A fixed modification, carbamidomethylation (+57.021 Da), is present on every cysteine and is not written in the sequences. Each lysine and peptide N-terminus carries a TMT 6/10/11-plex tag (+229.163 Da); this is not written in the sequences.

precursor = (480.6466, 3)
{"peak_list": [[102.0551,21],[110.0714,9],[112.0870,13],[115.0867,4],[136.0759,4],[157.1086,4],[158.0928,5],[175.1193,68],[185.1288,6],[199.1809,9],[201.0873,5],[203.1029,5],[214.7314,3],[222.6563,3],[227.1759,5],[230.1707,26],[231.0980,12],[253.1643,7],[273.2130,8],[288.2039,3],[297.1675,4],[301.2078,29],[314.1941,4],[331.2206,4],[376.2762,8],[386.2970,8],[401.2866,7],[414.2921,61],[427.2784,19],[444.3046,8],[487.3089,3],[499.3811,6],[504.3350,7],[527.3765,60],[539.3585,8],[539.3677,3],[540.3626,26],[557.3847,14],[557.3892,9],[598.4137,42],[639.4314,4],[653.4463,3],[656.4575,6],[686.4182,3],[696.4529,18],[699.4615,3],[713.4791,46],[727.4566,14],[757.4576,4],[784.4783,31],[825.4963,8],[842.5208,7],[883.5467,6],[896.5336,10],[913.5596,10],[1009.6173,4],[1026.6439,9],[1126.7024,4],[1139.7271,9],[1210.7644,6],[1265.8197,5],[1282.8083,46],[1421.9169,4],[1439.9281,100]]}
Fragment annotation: {"y1 +R": 175.1193, "y2 +R": 331.2206, "y3 +L": 444.3046, "y3 2+": 222.6563, "y4 +I": 557.3892, "y5 +V": 656.4575, "y6 +G": 713.4791, "y7 +E": 842.5208, "y8 +A": 913.5596, "y9 +L": 1026.6439, "y10 +L": 1139.7271, "b1 +A": 301.2078, "b2 +L": 414.2921, "b3 +L": 527.3765, "b4 +A": 598.4137, "b5 +E": 727.4566, "b6 +G": 784.4783, "b7 +V": 883.5467, "b10 +ILR": 1265.8197, "y1-H2O": 157.1086, "y1-NH3": 158.0928, "y2-NH3": 314.1941, "y3-NH3": 427.2784, "y4-NH3": 540.3626, "y5-NH3": 639.4314, "y6-NH3": 696.4529, "y7-NH3": 825.4963, "y8-NH3": 896.5336, "y9-NH3": 1009.6173, "a1": 273.2130, "a2": 386.2970, "a3": 499.3811, "a5": 699.4615, "precursor": 1439.9281, "internal-LA": 185.1288, "internal-LL-CO": 199.1809, "internal-AE": 201.0873, "internal-LL": 227.1759, "imm. E": 102.0551, "imm. R-NH3": 112.0870, "intact tag": 230.1707}
Proposed peptide: ALLAEGVILRR
Probability: 99%
Elemental formula: C62[13C]4H119N18[15N]O16; Calculated mass: 1438.9187 Da; Bond coverage: 10 of 10; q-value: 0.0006; Source protein: Small ribosomal subunit protein mS23 (MRPS23, Q9Y3D9); Protein's organism: Homo sapiens; Neutral mass: 1438.918 Da

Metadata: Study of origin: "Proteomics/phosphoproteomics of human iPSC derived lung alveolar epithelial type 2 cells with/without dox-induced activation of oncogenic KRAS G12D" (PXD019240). Species of origin: Homo sapiens. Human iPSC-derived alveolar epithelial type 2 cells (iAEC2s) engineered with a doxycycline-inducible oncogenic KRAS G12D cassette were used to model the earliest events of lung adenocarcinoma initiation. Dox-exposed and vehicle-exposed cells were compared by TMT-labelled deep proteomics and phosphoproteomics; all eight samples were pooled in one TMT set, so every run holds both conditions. Sample details: strain: iPSC line with NKX2-1 GFP and SFTPC tdTomato reporters; material: iPSC-derived alveolar epithelial type 2 cells; genotype: doxycycline-inducible KRAS G12D in AAVS1; extract: whole proteome; tmt mix: doxycycline vs vehicle. Proteolysis: trypsin. For these measurements the instrument was Q Exactive HF-X. Processing: isotope clusters collapsed and converted to charge 1; other peaks left as measured.